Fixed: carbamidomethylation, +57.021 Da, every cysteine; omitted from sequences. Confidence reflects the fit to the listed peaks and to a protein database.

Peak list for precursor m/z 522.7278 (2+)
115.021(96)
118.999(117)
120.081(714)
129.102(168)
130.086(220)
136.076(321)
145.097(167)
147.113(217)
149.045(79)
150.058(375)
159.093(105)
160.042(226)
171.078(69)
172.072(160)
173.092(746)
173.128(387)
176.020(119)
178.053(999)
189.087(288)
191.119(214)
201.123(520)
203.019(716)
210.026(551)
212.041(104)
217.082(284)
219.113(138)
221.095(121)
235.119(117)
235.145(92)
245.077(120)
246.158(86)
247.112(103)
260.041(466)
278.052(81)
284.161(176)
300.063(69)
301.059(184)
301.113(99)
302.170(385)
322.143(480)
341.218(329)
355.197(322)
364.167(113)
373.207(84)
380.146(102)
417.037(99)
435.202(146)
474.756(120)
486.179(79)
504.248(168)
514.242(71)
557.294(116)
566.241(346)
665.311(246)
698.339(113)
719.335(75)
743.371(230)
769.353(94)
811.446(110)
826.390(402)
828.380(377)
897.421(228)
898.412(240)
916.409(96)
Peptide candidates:
1) SEYVMACGK, confident, 99%
PTMs: only the fixed ones
Precursor error: -0.5 ppm
Matched intensity: 19%
Cleavages seen: 6 of 8
Protein: Microprocessor complex subunit DGCR8 (DGCR8, Q8WYQ5)
Residues: 651-659
Organism: Homo sapiens
Stretches of unproven order: S1-E2, C7-G8
Assignments: 147.11 (y1) | 364.17 (y3) | 435.20 (y4) | 566.24 (y5) | 665.31 (y6) | 828.38 (y7) | 217.08 (b2) | 380.15 (b3) | 129.10 (y1-18) | 130.09 (y1-17) | 189.09 (a2) | 136.08 (Imm-Y)

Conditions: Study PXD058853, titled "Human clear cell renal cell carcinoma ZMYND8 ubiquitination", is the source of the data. The origin of the sample is Homo sapiens. Peptides were produced with trypsin as the protease. The mass spectrometer was LTQ Orbitrap Elite. Fragments with a clear isotope pattern were recalculated as singly charged ions.